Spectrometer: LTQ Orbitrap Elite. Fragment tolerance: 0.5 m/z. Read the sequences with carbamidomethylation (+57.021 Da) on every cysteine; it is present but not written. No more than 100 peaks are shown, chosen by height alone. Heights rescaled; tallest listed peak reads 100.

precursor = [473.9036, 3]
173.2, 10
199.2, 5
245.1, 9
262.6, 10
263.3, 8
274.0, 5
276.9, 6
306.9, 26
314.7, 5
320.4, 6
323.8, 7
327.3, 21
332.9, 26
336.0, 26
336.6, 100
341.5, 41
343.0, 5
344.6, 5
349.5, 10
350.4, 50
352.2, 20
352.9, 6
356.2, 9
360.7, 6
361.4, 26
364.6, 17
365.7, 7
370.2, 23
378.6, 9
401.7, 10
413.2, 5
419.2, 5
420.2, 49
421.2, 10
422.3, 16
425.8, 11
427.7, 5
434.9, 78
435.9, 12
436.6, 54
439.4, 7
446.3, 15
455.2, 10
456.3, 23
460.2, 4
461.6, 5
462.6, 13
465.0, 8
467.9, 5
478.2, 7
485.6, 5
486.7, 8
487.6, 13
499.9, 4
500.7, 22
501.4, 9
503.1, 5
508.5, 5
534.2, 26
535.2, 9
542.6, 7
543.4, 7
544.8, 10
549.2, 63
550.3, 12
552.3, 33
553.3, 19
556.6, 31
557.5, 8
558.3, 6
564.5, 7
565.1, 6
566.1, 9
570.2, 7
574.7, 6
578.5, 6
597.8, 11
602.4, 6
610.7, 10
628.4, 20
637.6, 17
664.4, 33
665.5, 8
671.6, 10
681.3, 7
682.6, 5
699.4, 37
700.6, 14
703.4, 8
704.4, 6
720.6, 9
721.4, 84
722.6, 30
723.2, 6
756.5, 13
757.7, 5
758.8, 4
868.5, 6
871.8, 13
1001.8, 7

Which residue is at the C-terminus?
Lysine, written K.

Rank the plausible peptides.
YKKES[Phospho]IIEMAK, probability 95%

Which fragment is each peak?
352.9  y6++
401.7  b9+++
420.2  b3+
421.2  b3+ isotope
436.6  y7++
460.2  y4-H2O+
478.2  y4+
487.6  b8-H3PO4++
500.7  y8++
549.2  b4+
550.3  b4+ isotope
637.6  b10++

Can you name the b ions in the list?
b3, b4, b9 and b10.

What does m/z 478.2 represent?
m/z 478.2 is labelled y4+, which refers to the last 4 residues (EMAK), charge 1+.

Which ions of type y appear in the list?
y4, y6, y7 and y8.